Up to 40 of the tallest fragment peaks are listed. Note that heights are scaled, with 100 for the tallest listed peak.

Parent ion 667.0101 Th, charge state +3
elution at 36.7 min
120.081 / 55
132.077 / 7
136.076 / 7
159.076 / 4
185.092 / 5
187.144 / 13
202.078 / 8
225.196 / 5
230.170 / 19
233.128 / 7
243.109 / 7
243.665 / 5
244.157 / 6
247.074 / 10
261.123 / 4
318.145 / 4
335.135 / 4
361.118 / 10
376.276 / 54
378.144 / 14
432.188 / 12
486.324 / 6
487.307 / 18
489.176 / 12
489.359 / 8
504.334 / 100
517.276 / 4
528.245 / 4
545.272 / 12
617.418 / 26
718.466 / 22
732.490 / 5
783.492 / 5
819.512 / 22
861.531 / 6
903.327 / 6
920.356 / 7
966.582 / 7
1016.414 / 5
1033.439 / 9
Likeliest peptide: MDNQPYGNLFTTIQK[TMT6plex]
Confidence: 0.99
PTMs: a TMT 6/10/11-plex tag on K15
Theoretical neutral mass: 1998.0084 Da
Mass error: +0.1 ppm
Share of listed intensity explained: 83%
Backbone bonds with an ion: 10 of 14
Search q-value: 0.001
What each peak is:
120.081 / 55 [Imm-F]
132.077 / 7 [n/a]
136.076 / 7 [Imm-Y]
159.076 / 4 [n/a]
185.092 / 5 [n/a]
187.144 / 13 [n/a]
202.078 / 8 [n/a]
225.196 / 5 [n/a]
230.170 / 19 [tag ion]
233.128 / 7 [internal-PY-28]
243.109 / 7 [internal-NQ]
243.665 / 5 [n/a]
244.157 / 6 [y2-17^2+]
247.074 / 10 [b2]
261.123 / 4 [internal-PY]
318.145 / 4 [internal-PYG]
335.135 / 4 [internal-YGN]
361.118 / 10 [b3]
376.276 / 54 [y1]
378.144 / 14 [n/a]
432.188 / 12 [internal-PYGN]
486.324 / 6 [y2-18]
487.307 / 18 [y2-17]
489.176 / 12 [b4]
489.359 / 8 [n/a]
504.334 / 100 [y2]
517.276 / 4 [n/a]
528.245 / 4 [n/a]
545.272 / 12 [internal-PYGNL]
617.418 / 26 [y3]
718.466 / 22 [y4]
732.490 / 5 [n/a]
783.492 / 5 [n/a]
819.512 / 22 [y5]
861.531 / 6 [n/a]
903.327 / 6 [b8-17]
920.356 / 7 [b8]
966.582 / 7 [y6]
1016.414 / 5 [b9-17]
1033.439 / 9 [b9]

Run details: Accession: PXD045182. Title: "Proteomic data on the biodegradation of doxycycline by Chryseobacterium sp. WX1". Organism of origin: Chryseobacterium sp. P567. Conditions of this sample: strain: WX1; material: cells; time: 24 h; medium: doxycycline degradation medium. The enzyme used for digestion was trypsin. Data were collected with HCD fragmentation on Orbitrap Exploris 480.